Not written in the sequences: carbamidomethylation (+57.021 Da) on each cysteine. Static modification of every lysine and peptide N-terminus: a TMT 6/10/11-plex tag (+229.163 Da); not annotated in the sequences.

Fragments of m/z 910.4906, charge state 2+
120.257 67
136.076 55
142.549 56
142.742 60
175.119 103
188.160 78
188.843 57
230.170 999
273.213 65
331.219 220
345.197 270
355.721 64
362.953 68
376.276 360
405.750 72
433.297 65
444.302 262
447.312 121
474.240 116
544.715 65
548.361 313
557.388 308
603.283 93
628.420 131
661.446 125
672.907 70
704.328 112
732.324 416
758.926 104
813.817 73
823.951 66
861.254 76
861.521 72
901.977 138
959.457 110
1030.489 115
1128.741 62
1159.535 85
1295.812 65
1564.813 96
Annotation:
  376.276 y1
  447.312 y2
  548.361 y3
  661.446 y4
  861.521 y6
  345.197 b1
  474.240 b2
  603.283 b3
  732.324 b4
  959.457 b6
  1030.489 b7
  1159.535 b8
  704.328 a4
  901.977 prec-NH3²⁺
  230.170 cleaved tag
Peptide: DEEEINAELTAK
Confidence in the match: firm
Mods: only the fixed ones | Elemental formula: C72[13C]8H132N16[15N]2O29 | Bonds covered: 10 of 11 | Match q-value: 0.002 | Termini: one end was not made by the enzyme | Residues the ladder does not order: I5-N6

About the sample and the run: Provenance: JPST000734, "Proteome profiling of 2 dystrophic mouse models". The sample was obtained from Mus musculus. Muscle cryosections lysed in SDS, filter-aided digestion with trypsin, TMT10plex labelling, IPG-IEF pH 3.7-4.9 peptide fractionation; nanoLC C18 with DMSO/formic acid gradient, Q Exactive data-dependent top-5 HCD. The digesting enzyme was trypsin. Spectra were recorded on Q Exactive using HCD fragmentation.